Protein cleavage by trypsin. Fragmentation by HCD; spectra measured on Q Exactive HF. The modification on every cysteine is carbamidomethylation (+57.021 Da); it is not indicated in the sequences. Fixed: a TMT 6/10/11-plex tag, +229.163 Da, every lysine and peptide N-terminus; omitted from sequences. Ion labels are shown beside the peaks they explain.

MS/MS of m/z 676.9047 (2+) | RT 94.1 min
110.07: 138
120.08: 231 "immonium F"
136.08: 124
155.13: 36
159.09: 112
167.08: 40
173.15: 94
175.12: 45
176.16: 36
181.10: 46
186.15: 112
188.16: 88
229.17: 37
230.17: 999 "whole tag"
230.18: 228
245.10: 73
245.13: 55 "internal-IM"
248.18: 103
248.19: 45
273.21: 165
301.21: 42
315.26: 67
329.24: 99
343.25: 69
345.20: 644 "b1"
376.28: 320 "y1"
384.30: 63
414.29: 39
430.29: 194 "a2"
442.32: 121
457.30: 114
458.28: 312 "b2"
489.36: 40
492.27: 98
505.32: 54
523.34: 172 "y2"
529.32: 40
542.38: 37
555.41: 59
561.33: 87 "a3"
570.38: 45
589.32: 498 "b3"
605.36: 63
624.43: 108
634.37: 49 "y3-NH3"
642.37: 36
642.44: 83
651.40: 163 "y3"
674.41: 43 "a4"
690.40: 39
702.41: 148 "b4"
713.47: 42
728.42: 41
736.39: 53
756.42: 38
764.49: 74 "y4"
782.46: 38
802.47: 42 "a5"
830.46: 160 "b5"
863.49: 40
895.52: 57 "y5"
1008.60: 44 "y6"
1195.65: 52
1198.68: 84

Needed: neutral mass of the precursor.
Take the m/z, subtract 1.00728, multiply what remains by 2, and you get 1351.795 Da.

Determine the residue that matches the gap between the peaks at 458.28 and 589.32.
A gap of 131.04 fits methionine (M), residue mass 131.04.

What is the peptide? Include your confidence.
DIMIQFK (99%)

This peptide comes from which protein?
Cullin-4B (CUL4B, Q13620), residues 657 to 663.

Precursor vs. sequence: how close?
Calculation gives m/z 676.9042, hence an error of +0.7 ppm.

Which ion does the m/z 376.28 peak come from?
m/z 376.28 = y1; the last residue (K), charge 1+.